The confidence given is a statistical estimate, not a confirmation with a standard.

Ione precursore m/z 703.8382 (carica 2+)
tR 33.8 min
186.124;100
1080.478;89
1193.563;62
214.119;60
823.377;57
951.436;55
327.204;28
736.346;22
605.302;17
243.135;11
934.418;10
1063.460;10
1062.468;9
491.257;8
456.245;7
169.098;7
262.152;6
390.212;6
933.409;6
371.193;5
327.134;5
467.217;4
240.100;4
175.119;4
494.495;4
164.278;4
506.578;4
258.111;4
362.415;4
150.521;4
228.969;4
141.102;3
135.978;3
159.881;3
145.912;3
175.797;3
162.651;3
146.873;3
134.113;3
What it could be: {"NVIEQSMNTQSR": "99%"}
Mods: none; Molecular formula: C55H95N19O22S; Calculated mass: 1405.6620 Da; Backbone bonds with an ion: 10 of 11; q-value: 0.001; Species: Mytilus edulis; Observed mass: 1405.662 Da
What each peak is: 175.119 is y1, 186.124 is a2, 214.119 is b2, 240.100 is internal-EQ-H2O, 243.135 is internal-IE, 258.111 is internal-EQ, 262.152 is y2, 327.204 is b3, 371.193 is internal-IEQ, 390.212 is y3, 456.245 is b4, 467.217 is y8-H2O++, 491.257 is y4, 605.302 is y5, 736.346 is y6, 823.377 is y7, 934.418 is y8-NH3, 951.436 is y8, 1062.468 is y9-H2O, 1063.460 is y9-NH3, 1080.478 is y9, 1193.563 is y10

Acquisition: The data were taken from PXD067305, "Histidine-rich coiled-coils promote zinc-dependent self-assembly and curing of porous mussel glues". Source organism: Mytilus edulis. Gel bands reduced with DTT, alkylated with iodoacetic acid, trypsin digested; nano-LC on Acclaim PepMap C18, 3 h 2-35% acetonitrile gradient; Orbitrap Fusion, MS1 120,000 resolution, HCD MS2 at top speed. The peptides come from proteins digested with trypsin. Instrument = Orbitrap Fusion.